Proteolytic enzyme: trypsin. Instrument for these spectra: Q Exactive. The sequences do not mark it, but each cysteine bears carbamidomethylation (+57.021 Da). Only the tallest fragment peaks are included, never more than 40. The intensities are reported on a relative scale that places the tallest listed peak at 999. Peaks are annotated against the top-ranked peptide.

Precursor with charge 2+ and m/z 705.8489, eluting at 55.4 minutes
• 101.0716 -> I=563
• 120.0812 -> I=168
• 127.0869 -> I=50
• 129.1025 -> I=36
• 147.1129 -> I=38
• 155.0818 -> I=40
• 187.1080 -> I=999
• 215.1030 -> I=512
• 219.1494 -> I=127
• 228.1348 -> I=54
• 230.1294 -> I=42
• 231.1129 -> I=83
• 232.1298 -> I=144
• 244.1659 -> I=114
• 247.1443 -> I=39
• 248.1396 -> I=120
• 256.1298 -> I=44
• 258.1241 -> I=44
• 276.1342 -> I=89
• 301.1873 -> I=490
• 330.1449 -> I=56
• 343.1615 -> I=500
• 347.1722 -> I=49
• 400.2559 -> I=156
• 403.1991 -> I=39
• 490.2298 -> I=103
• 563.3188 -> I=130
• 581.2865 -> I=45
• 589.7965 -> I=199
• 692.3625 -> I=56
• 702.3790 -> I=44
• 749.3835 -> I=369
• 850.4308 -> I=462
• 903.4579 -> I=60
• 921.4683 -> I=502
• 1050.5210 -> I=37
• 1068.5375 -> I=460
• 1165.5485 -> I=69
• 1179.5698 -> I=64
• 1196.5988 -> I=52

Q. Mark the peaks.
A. 187.1080 a2 | 101.0716 Imm-Q | 215.1030 b2 | 921.4683 y9 | 343.1615 b3 | 301.1873 y3 | 850.4308 y8 | 1068.5375 y10 | 749.3835 y7 | 589.7965 y11-H2O^2 | 120.0812 Imm-F | 400.2559 y4 | 563.3188 y5 | 248.1396 int(QF-CO) | 244.1659 y2 | 490.2298 b4 | 276.1342 int(QF) | 1179.5698 y11-NH3 | 903.4579 y9-H2O | 692.3625 y6 | 228.1348 int(VQ) | 1196.5988 y11 | 127.0869 int(GP-CO) | 347.1722 int(QFA) | 155.0818 int(GP) | 147.1129 y1 | 1050.5210 y10-H2O | 129.1025 y1-H2O

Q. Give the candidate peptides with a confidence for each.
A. DVQFATGEYVGPK (very high, 99%)

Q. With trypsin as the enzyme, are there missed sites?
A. No site was missed.

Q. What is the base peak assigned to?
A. m/z 187.1080 is assigned as a2, that is, the first 2 residues (DV), charge 1+, minus CO.

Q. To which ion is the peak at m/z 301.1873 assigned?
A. Ion y3 is the peak at m/z 301.1873: the last 3 residues (GPK), charge 1+.

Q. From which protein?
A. Acetolactate synthase (Pden_2169, A1B417), residues 156 to 168.